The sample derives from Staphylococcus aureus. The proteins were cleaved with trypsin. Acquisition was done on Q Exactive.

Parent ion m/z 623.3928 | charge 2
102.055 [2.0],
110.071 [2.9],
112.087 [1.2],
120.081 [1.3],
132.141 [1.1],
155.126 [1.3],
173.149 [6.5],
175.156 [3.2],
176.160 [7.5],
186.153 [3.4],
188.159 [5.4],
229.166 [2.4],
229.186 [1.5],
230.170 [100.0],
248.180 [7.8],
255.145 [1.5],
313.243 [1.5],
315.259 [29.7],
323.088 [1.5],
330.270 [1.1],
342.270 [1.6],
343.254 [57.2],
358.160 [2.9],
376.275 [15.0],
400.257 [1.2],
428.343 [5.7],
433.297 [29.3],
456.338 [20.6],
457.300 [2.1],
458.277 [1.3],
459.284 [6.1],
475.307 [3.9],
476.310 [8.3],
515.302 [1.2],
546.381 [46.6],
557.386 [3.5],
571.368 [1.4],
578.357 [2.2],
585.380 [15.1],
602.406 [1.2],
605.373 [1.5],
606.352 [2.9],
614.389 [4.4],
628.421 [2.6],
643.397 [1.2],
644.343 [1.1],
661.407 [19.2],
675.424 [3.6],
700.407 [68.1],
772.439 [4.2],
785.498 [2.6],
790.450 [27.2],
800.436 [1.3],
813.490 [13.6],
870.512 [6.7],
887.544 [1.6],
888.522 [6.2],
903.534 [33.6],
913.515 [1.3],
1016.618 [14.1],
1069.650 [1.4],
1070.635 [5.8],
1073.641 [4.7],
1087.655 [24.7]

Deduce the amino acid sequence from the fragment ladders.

Converting the precursor at m/z 623.3928 (2+) to neutral mass gives 1244.771 Da.

y series from the C-terminal end, starting value H2O + H+ (19.018):
y1 376.275: +357.257 = K(+229.16)
y2 433.297: +57.022 = G
y3 546.381: +113.084 = L/I
y4 661.407: +115.026 = D
y5 790.450: +129.043 = E
y6 903.534: +113.084 = L/I
Delta mass, final y ion to intact peptide (MH+): 342.24 = L/I with the terminal +229.16

In the b series, reading runs from the N-terminus and begins at a proton (1.007):
b1 343.254: +342.247 = L/I with the terminal +229.16
b2 456.338: +113.084 = L/I
b3 585.380: +129.042 = E
b4 700.407: +115.027 = D
b5 813.490: +113.083 = L/I
b6 870.512: +57.022 = G
The whole peptide (MH+ - H2O) lies 357.26 above the last b ion, matching K(+229.16)

Match = [TMT6plex]-LIEDIGK[TMT6plex], mass (calc.) = 1244.775 Da. The steps do not tell L from I, so the letters chosen there are not shown by the ladders.

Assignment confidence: 99%
Identified fragments: Imm-E (102.06) | whole tag (230.17) | a1 (315.26) | b1 (343.25) | IED internal (358.16) | y1 (376.28) | a2 (428.34) | y2 (433.30) | b2 (456.34) | y3 (546.38) | a3 (557.39) | b3 (585.38) | p-H2O^2+ (614.39) | y4-H2O (643.40) | y4 (661.41) | b4 (700.41) | y5-H2O (772.44) | a5 (785.50) | y5 (790.45) | b5 (813.49) | b6 (870.51) | y6 (903.53)